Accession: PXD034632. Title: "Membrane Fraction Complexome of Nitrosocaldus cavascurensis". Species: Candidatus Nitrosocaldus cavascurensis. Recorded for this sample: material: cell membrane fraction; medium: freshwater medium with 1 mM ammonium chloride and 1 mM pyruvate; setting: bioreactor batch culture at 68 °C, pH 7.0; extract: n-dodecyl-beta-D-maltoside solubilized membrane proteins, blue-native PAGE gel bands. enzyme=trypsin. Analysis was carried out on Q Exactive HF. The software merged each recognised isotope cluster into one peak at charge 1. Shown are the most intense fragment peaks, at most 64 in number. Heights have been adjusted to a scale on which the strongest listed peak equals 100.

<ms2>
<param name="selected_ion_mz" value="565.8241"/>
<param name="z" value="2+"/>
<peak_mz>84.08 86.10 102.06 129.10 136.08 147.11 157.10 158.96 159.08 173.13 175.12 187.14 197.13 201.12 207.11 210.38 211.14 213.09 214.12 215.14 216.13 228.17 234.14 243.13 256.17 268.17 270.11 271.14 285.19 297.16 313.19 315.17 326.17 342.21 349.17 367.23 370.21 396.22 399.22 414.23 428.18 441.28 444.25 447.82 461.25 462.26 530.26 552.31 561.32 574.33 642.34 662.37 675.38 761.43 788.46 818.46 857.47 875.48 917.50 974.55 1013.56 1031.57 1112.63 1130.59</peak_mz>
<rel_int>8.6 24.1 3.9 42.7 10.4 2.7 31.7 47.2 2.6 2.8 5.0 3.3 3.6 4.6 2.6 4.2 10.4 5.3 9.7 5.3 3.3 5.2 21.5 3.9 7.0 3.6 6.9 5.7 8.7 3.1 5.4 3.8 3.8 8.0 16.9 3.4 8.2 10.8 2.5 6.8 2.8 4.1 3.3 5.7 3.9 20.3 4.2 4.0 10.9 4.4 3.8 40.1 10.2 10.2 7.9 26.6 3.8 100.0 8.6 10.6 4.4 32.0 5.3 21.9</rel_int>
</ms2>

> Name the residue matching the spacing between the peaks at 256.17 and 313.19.
The step is 57.02; glycine (G) has residue mass 57.02 and matches it.

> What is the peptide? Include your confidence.
VGVGGVTVIDSK
Est. probability: 0.99

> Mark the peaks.
y1	147.11
y2	234.14
y3	349.17
y4	462.26
y5	561.32
y6	662.37
y7	761.43
y8	818.46
y9	875.48
y10	974.55
y11	1031.57
b2	157.10
b3	256.17
b4	313.19
b5	370.21
y2-H2O	216.13
y4-H2O	444.25
y9-H2O	857.47
y11-H2O	1013.56
b7-H2O	552.31
a2	129.10
a3	228.17
a4	285.19
a5	342.21
int(VT-CO)	173.13
int(VT)	201.12
int(GVG)	214.12
int(GVGG)	271.14
int(GGVT)	315.17
imm. K-NH3	84.08
imm. L/I	86.10

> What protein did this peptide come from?
Nitrogen regulatory protein P-II (glnB, A0A2K5ATC3), residues 23 to 34.

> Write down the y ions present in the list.
y1, y2, y3, y4, y5, y6, y7, y8, y9, y10 and y11.

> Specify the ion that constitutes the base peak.
m/z 875.48 is assigned as y9, that is, the last 9 residues (GGVTVIDSK), charge 1+.

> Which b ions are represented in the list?
b2, b3, b4 and b5.